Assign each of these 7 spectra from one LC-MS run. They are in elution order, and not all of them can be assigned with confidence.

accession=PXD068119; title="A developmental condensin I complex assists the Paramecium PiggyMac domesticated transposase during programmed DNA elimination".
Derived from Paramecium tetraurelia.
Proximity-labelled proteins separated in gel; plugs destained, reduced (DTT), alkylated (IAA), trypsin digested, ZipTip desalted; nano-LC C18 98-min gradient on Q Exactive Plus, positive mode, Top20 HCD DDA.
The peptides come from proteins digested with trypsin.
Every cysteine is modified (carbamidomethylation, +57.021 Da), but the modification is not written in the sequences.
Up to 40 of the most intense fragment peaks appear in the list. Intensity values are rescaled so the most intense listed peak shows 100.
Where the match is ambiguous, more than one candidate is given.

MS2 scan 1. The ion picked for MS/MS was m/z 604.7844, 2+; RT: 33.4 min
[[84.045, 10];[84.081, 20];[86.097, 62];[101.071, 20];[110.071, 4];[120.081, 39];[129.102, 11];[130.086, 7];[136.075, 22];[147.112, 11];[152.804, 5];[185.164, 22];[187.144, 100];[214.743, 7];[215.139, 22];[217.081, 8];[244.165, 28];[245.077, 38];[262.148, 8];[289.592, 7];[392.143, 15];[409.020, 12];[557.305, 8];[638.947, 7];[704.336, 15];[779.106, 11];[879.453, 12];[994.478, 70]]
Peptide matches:
1. DEFLM[Oxidation]QGQPK: 95%
Fragment assignments:
- immonium L/I, 86.10
- immonium F, 120.08
- b2+, 245.08
- y2+, 244.17
- immonium K-NH3, 84.08
- immonium Q, 101.07
- y6+, 704.34
- b3+, 392.14
- y1-H2O+, 129.10
- y1+, 147.11
- immonium E-H2O, 84.05
- a2+, 217.08
- y5+, 557.31
- y1-NH3+, 130.09

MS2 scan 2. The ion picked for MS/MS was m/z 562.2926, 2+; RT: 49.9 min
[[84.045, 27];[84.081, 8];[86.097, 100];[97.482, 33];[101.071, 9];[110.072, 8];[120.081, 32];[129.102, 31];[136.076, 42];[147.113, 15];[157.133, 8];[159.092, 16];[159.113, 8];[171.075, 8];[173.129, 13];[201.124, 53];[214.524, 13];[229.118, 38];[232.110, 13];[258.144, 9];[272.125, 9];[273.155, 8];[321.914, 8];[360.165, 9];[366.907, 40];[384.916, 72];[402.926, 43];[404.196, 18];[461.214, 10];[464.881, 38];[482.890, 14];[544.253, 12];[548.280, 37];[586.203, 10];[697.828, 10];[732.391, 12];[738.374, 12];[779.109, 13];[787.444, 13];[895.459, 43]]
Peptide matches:
1. VEYAISGWAK: 75%
Fragment assignments:
- immonium L/I, 86.10
- a2+, 201.12
- y8+, 895.46
- immonium Y, 136.08
- b2+, 229.12
- y5+, 548.28
- y1-H2O+, 129.10
- immonium E-H2O, 84.05
- immonium W, 159.09
- y1+, 147.11
- y7+, 732.39
- int(ISG), 258.14
- immonium K-NH3, 84.08

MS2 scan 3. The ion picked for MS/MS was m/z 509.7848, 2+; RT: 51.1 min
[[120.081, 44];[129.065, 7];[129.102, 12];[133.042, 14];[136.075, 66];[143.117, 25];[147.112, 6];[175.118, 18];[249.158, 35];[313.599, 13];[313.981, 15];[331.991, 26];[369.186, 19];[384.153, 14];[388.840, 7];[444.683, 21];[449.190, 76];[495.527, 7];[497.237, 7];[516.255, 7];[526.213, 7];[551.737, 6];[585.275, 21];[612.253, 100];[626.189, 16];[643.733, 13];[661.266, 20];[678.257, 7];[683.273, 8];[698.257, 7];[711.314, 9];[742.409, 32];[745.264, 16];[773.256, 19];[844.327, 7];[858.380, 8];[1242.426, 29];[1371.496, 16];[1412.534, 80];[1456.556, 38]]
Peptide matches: no reliable match

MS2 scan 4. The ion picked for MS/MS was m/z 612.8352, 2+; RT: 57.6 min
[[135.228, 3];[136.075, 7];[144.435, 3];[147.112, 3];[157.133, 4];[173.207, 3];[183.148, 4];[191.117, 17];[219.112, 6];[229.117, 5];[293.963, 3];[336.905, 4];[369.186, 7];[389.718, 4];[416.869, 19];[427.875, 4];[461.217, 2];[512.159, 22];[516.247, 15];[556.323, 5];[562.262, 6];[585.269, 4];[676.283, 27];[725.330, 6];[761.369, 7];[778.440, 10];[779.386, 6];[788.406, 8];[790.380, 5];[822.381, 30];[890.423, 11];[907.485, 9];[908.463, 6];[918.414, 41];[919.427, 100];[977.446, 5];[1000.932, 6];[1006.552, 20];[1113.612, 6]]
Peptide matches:
1. AFVEAQLATFK: 75%
Fragment assignments:
- y9+, 1006.55
- a2+, 191.12
- y7+, 778.44
- y8+, 907.49
- b2+, 219.11
- y1+, 147.11

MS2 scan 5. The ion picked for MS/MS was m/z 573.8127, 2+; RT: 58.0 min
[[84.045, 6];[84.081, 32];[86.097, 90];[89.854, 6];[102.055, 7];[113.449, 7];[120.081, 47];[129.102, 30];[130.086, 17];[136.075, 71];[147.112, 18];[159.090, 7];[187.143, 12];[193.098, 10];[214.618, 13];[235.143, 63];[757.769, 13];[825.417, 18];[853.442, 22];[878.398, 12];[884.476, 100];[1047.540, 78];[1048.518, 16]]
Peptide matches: no reliable match

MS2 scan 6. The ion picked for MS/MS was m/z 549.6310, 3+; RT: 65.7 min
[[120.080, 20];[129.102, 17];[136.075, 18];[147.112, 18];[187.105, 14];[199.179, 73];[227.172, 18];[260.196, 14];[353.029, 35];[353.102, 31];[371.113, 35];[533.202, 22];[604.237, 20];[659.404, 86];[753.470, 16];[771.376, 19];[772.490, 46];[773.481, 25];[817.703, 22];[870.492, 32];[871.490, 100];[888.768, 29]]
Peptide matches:
1. M[Oxidation]QEQAASLLNSVVLK: 90%
Fragment assignments:
- y6+, 659.40
- y7+, 772.49
- b4+, 533.20
- b5+, 604.24
- y1+, 147.11
- y1-H2O+, 129.10
- y2+, 260.20

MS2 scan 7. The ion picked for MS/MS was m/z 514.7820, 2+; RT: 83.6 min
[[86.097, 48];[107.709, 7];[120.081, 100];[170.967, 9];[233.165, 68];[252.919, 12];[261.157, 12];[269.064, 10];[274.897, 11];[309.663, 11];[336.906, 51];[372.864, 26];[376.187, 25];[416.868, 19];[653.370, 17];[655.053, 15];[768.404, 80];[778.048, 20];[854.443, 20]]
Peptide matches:
1. FLDFIAFR: 45%
Fragment assignments:
- immonium F, 120.08
- y6+, 768.40
- a2+, 233.17
- immonium L/I, 86.10
- b3+, 376.19
- b7+, 854.44
- y5+, 653.37
- b2+, 261.16